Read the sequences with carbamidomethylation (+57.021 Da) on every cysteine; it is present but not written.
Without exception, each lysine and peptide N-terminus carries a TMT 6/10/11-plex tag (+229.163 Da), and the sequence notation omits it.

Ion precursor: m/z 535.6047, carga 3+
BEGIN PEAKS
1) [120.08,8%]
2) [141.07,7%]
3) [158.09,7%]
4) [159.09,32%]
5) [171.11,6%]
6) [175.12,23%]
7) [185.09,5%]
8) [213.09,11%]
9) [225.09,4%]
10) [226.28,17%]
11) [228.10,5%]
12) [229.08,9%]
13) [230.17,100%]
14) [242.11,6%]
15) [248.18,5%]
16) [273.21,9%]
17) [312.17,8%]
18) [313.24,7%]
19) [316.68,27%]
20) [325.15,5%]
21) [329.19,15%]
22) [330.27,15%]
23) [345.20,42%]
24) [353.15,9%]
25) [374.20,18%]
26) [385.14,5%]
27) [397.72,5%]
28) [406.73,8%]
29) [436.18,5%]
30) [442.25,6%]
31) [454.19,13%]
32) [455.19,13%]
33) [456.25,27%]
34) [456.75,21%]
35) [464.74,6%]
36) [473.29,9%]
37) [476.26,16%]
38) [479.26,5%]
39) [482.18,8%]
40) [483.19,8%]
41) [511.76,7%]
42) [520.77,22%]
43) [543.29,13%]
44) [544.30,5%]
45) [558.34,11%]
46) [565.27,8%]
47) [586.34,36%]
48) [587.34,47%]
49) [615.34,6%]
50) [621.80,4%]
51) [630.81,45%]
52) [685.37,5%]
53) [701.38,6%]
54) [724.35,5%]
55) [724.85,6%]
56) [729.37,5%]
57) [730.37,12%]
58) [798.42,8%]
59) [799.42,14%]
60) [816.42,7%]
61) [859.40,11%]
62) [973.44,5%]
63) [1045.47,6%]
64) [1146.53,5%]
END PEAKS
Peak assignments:
m/z 120.08: Imm-F
m/z 158.09: y1-17
m/z 159.09: Imm-W
m/z 175.12: y1
m/z 230.17: whole tag
m/z 312.17: y3-17
m/z 316.68: y5(2+)
m/z 329.19: y3
m/z 345.20: b1
m/z 374.20: y6(2+)
m/z 442.25: b2
m/z 476.26: y4
m/z 543.29: b3
m/z 565.27: b7(2+)
m/z 615.34: y5-17
m/z 621.80: y10-18(2+)
m/z 630.81: y10(2+)
m/z 701.38: a4
m/z 729.37: b4
m/z 730.37: y6-17
m/z 859.40: y7-17
m/z 973.44: b6
m/z 1146.53: y9-17
Proposed peptide: DPTWEDRFPGR
Estimated probability: 99%
Error: -1.4 ppm
Matched intensity: 50%
From protein: All-trans-retinol 13,14-reductase (RETSAT, Q6NUM9)
Order not fixed by the main ion series: P9-G10

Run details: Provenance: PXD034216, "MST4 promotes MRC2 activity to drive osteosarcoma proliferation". Material from Homo sapiens was analysed. Sample conditions: strain: SaOS-2; material: osteosarcoma cells; tmt mix: MST4 overexpression and empty vector control, three replicates each. Proteins were cut into peptides with trypsin. The fragmentation method was HCD, and the measurements were made on Orbitrap Fusion.